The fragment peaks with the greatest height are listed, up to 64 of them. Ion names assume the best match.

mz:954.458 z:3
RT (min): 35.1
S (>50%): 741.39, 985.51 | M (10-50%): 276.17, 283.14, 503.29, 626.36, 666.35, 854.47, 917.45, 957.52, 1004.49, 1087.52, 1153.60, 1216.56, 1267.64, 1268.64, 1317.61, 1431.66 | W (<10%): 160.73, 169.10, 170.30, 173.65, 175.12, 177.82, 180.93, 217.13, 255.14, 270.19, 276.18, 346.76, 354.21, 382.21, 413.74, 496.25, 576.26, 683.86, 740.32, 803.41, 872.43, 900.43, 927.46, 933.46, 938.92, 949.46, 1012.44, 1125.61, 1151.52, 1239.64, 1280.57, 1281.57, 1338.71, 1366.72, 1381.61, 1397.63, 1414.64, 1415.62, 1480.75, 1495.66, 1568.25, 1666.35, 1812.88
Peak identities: 169.10 = internal PA; 175.12 = y(1)+; 270.19 = b(2)+; 276.17 = y(2)+; 283.14 = internal PAN; 382.21 = internal PANV; 496.25 = internal PANVN; 503.29 = y(4)+; 576.26 = y(9)++; 626.36 = b(5)+; 666.35 = y(5)+; 683.86 = b(12)++; 741.39 = b(6)+; 803.41 = y(6)+; 854.47 = b(7)+; 900.43 = y(7)-NH3+; 917.45 = y(7)+; 938.92 = y(16)++; 957.52 = a(8)+; 985.51 = b(8)+; 1004.49 = y(8)+; 1087.52 = y(9)-CH4SO+; 1125.61 = a(10)+; 1151.52 = y(9)+; 1153.60 = b(10)+; 1216.56 = y(10)-CH4SO+; 1239.64 = a(11)+; 1267.64 = b(11)+; 1268.64 = b(11)+ 13C; 1280.57 = y(10)+; 1281.57 = y(10)+ 13C; 1317.61 = y(11)-CH4SO+; 1338.71 = a(12)+; 1366.72 = b(12)+; 1381.61 = y(11)+; 1431.66 = y(12)-CH4SO+; 1480.75 = b(13)+; 1495.66 = y(12)+
Candidate: LRQLDDIMPANVNTEM(+15.99)SNHYNITR [0.99]
Modified residues: oxidation on M16
Elemental formula: C119H193N37O41S2
Backbone bonds with an ion: 18 of 23
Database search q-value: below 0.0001
Source protein: Alanine dehydrogenase (Fjoh_0022, A5FP13)
Position in protein: 204-227
Residues the ladder does not order: L1-R2, Q3-D5, P9-A10, N21-I22

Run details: Sampled organism(s): Flavobacterium johnsoniae UW101. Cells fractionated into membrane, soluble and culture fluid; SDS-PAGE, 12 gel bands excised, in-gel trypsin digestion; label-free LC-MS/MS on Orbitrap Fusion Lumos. The proteins had been digested by trypsin. Tandem mass spectra were obtained on Orbitrap Fusion Lumos.